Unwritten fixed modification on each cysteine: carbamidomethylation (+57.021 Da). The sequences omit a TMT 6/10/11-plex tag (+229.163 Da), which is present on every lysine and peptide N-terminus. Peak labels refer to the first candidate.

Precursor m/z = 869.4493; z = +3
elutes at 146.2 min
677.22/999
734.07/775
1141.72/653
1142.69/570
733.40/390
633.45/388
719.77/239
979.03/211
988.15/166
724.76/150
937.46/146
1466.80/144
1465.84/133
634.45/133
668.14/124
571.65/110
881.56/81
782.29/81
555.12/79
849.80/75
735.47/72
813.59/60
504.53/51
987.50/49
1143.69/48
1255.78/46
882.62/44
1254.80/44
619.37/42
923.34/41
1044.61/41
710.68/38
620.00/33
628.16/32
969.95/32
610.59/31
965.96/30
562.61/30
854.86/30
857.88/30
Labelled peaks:
633.45 y3
881.56 y5
1044.61 y6
1141.72 y7
571.65 y7^2
1254.80 y8
628.16 y8^2
813.59 b6
504.53 b8^2
555.12 b9^2
619.37 b10^2
677.22 b11^2
1465.84 b12
733.40 b12^2
782.29 b13^2
937.46 b15^2
987.50 b16^2
610.59 b10-H2O^2
668.14 b11-H2O^2
724.76 b12-H2O^2 or b12-NH3^2
634.45 y3 13C
882.62 y5 13C
1142.69 y7 13C
1466.80 b12 13C
Sequence: DGQLGLGHTEDIPYFTPCK, 99%
Formula: C111[13C]8H182N26[15N]2O35S | Matched intensity: 71% | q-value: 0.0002 | Protein match: Secretion-regulating guanine nucleotide exchange factor (SERGEF, Q9UGK8) | Residues: 78-96 | Order not fixed by the main ion series: D1-L6, G7-H8, P17-K19

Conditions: organism=Homo sapiens. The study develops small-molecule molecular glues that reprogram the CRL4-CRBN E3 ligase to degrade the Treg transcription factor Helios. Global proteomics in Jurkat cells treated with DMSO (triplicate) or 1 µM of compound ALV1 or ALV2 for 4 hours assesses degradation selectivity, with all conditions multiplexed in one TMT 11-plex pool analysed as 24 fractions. Experimental condition: run type: fraction series; strain: Jurkat; material: cells; health: T-cell acute lymphoblastic leukemia cell line; time: 4 hours; tmt channels: vehicle (DMSO) x3, ALV1 1 µM, ALV2 1 µM; fraction: 20. The peptides result from digestion with trypsin. The measurements used Orbitrap Fusion Lumos as the mass spectrometer and CID for fragmentation. Fragment tolerance: 0.5 m/z.